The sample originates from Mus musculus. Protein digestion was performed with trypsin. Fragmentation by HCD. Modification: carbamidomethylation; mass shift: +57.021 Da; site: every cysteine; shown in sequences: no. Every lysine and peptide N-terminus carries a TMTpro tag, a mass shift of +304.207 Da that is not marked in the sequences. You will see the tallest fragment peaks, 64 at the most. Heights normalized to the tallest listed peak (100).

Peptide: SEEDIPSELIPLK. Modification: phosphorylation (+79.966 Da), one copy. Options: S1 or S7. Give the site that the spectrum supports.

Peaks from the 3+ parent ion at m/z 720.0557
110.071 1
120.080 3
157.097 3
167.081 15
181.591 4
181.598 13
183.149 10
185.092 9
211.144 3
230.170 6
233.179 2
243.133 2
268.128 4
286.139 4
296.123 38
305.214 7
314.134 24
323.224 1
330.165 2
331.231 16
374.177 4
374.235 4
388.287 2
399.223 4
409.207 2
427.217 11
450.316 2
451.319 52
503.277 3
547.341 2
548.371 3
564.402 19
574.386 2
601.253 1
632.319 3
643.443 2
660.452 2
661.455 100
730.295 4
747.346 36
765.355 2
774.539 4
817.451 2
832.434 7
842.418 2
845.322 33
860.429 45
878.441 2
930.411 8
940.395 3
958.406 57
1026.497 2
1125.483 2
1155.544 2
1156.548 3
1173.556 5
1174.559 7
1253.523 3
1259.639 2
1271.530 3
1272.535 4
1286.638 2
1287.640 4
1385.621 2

The site turns out to be S1: S(+79.97)EEDIPSELIPLK. Agreement with b_3 at 730.295, b_4 at 845.322 and b_5 at 958.406 is found for S1 but not for S7.

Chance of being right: 99%
Marked peaks:
661.455 y_3
958.406 b_5
451.319 y_1
860.429 b_5-H3PO4
296.123 internal-PSE-H2O
747.346 b_4-H3PO4
845.322 b_4
314.134 internal-PSE
564.402 y_2
331.231 y_3++
167.081 internal-PS-H2O
427.217 internal-IPSE
183.149 internal-IP-CO
185.092 internal-PS
930.411 a_5
305.214 intact tag
1174.559 b_8-H3PO4 13C
1173.556 b_8-H3PO4
774.539 y_4
730.295 b_3
1272.535 b_8 13C
157.097 internal-PS-CO
940.395 b_5-H2O
211.144 internal-IP
1271.530 b_8
1253.523 b_8-H2O
632.319 b_3-H3PO4
503.277 b_2-H3PO4
330.165 internal-SEL
1286.638 b_9-H3PO4
243.133 internal-EL
643.443 y_3-H2O
601.253 b_2